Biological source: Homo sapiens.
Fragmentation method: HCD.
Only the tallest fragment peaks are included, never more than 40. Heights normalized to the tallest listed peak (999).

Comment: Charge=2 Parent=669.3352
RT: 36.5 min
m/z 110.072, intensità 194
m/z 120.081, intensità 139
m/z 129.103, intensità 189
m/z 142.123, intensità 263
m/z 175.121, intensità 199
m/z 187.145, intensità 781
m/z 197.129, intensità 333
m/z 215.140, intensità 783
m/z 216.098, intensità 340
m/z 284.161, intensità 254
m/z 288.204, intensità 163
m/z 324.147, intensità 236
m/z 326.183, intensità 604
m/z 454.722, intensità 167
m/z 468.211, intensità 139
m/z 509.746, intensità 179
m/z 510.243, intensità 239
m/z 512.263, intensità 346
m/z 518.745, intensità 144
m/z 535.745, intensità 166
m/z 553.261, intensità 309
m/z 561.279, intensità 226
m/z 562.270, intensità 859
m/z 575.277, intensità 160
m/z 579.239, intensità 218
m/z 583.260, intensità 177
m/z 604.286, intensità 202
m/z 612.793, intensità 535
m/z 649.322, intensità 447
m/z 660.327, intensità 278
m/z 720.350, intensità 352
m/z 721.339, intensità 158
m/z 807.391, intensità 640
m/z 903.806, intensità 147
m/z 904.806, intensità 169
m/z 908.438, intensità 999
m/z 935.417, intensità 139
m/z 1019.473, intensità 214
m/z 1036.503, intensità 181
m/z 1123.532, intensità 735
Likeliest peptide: LTSQTSAHWHGL
Chance of being right: 99%
Alternative assignments: none
PTMs: none
Formula: C59H88N18O18
Calculated monoisotopic mass: 1336.6524 Da
Precursor mass error: +2.6 ppm
Precursor neutral mass: 1336.656 Da
Identified fragments: 110.072 [imm H], 187.145 [a2], 197.129 [b2-18], 215.140 [b2], 216.098 [internal SQ], 284.161 [b3-18], 324.147 [internal HW], 326.183 [y3], 454.722 [y8^2], 509.746 [y9-18^2], 510.243 [y9-17^2], 512.263 [y4], 553.261 [y10-18^2], 562.270 [y10^2], 575.277 [b10^2], 612.793 [y11^2], 649.322 [y5], 660.327 [precursor-18^2], 807.391 [y7], 908.438 [y8], 1019.473 [y9-17], 1036.503 [y9], 1123.532 [y10]